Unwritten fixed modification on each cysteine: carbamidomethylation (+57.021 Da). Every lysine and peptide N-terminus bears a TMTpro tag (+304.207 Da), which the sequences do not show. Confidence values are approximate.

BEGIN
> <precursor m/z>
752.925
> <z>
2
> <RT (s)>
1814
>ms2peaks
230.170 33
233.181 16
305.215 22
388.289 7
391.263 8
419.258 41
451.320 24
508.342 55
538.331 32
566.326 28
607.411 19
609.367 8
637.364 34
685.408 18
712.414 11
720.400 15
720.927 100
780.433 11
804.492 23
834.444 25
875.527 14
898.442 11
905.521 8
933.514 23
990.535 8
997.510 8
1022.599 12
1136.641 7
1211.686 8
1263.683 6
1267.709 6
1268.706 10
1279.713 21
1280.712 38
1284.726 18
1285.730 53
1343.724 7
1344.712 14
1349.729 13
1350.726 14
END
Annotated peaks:
| m/z | ion |
|---|---|
| 305.22 | cleaved tag |
| 391.26 | a1 |
| 419.26 | b1 |
| 451.32 | y1 |
| 508.34 | y2 |
| 538.33 | a2 |
| 566.33 | b2 |
| 607.41 | y3 |
| 609.37 | a3 |
| 637.36 | b3 |
| 720.40 | b4-CH4SO |
| 720.93 | p-CH4SO++ |
| 804.49 | y5-CH4SO |
| 834.44 | b5-CH4SO |
| 875.53 | y6-CH4SO |
| 898.44 | b5 |
| 933.51 | b6-CH4SO |
| 990.54 | b7-CH4SO |
| 997.51 | b6 |
| 1022.60 | y7-CH4SO |
ID: NFAM[+15.9949]NVGK (secure, 99%)
Modified residues: oxidation on M4
Molecular formula: C54[13C]14H111N13[15N]4O18S
From protein: Pyruvate kinase PKM (PKM, P14618)
Observed mass: 1503.835 Da
Cleavage: one end was not made by the enzyme
Residues the ladder does not order: M4-N5

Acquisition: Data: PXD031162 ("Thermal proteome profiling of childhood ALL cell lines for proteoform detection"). Organism: Homo sapiens. Protein digestion was performed with trypsin. The measurements used Q Exactive HF as the mass spectrometer and HCD for fragmentation.